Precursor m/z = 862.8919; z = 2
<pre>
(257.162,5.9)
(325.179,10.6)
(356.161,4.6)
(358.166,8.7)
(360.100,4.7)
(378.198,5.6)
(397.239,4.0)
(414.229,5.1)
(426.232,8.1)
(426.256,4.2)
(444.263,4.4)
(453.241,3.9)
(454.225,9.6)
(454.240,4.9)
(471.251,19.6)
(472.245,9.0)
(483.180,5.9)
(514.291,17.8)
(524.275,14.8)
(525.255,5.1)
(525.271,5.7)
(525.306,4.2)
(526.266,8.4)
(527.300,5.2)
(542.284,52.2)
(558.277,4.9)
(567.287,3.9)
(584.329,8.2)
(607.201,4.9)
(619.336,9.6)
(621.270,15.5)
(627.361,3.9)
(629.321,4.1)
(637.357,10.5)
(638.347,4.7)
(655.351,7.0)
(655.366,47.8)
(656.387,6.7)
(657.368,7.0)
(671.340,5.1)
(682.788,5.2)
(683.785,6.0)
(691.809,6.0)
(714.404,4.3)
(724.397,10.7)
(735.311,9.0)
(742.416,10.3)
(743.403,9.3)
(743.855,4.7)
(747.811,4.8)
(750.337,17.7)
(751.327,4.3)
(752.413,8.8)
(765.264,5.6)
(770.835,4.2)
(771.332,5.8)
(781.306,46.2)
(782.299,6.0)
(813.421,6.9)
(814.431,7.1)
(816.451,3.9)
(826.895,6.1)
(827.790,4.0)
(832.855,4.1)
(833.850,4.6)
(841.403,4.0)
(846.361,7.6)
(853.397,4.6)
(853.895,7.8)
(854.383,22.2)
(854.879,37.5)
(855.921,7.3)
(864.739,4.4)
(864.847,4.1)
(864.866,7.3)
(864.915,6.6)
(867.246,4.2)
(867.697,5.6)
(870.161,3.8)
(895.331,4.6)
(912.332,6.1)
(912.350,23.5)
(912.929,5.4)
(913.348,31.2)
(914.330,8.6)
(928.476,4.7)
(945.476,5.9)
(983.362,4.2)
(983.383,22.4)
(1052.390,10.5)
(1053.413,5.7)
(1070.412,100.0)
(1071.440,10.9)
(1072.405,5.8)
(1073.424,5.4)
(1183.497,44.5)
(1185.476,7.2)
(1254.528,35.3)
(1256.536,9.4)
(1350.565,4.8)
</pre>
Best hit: IAASQAISAMC[+57.0215]ENSGSK
Confidence: very high
Also possible: none found
Modifications: carbamidomethylation on C11
Molecular formula: C68H117N21O27S2
Theoretical neutral mass: 1723.7869 Da
Bond coverage: 11 of 16
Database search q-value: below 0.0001
Observed mass: 1723.769 Da
Order not fixed by the main ion series: I1-A2, E12-N13, S14-K17
Assigned peaks:
378.198	y_4
621.270	y_6
781.306	y_7
912.350	y_8
983.383	y_9
1070.412	y_10
1183.497	y_11
1254.528	y_12
691.809	y_13++
735.311	y_14++
770.835	y_15++
471.251	b_5
542.284	b_6
655.366	b_7
742.416	b_8
895.331	y_8-NH3
483.180	y_9-H2O++
1052.390	y_10-H2O
682.788	y_13-H2O++
325.179	b_4-H2O
453.241	b_5-H2O
454.225	b_5-NH3
524.275	b_6-H2O
525.271	b_6-NH3
637.357	b_7-H2O
638.347	b_7-NH3
724.397	b_8-H2O
514.291	a_6
714.404	a_8
853.895	parent-H2O++
854.383	parent-NH3++
358.166	int(AASQ)
771.332	y_15++ M+1
854.879	parent-NH3++ M+1

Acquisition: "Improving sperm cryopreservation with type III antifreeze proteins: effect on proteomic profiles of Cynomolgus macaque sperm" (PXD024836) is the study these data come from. Recorded for this sample: organism: Macaca fascicularis; material: sperm. Digested with trypsin. Source instrument: timsTOF Pro.